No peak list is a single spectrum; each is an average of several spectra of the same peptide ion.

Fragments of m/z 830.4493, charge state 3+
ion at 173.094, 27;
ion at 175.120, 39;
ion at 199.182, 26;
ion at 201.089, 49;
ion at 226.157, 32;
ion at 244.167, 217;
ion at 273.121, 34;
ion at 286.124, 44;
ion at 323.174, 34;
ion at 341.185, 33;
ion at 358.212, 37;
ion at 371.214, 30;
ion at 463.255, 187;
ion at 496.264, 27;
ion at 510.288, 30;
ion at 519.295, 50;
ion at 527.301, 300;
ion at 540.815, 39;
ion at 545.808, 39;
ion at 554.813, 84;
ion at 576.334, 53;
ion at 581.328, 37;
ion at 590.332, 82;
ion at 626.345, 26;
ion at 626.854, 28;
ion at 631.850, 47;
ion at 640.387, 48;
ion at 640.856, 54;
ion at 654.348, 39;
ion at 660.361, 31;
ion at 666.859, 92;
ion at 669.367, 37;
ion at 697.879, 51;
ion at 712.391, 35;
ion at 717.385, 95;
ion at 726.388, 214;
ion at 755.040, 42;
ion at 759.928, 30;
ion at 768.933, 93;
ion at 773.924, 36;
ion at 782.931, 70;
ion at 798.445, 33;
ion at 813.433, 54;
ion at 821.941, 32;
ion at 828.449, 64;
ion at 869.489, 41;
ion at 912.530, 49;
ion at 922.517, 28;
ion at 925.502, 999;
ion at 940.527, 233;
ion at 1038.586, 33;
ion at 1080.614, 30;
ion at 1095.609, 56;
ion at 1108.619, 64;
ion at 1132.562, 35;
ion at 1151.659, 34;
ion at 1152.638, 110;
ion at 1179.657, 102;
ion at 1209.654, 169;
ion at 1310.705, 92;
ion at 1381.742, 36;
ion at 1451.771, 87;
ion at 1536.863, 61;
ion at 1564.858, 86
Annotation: {"173.094": "a2", "201.089": "b2", "226.157": "y2-18", "244.167": "y2", "273.121": "internal TGGG", "286.124": "internal PGM", "341.185": "internal PAAT", "463.255": "y8(2+)", "496.264": "internal PGMLP", "519.295": "b10(2+)", "527.301": "y4", "545.808": "b11-18(2+)", "554.813": "b11(2+)", "590.332": "b12(2+)", "631.850": "b13-18(2+)", "640.387": "y5", "640.856": "b13(2+)", "660.361": "b14-18(2+)", "669.367": "b14(2+)", "697.879": "b15(2+)", "717.385": "b16-18(2+)", "726.388": "b16(2+)", "773.924": "b17-18(2+)", "782.931": "b17(2+)", "798.445": "b7", "828.449": "y7", "869.489": "b8", "912.530": "a9", "922.517": "b9-18", "925.502": "y8", "940.527": "b9", "1038.586": "y9", "1080.614": "a11", "1095.609": "y10", "1108.619": "b11", "1151.659": "a12", "1152.638": "y11", "1179.657": "b12", "1209.654": "y12", "1310.705": "y13", "1381.742": "y14", "1451.771": "b16", "1536.863": "a17", "1564.858": "b17"}
Possible identities:
  EAIKRAEAAPAATGGGIPGMLPWPK [very high]
Modifications: none
Elemental formula: C112H181N31O31S
Share of listed intensity explained: 84%
Protein: Dihydrolipoyllysine-residue acetyltransferase component of pyruvate dehydrogenase complex (aceF, P06959)
Position in protein: 367-391

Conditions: Organism of origin: Escherichia coli. Fragmentation = HCD.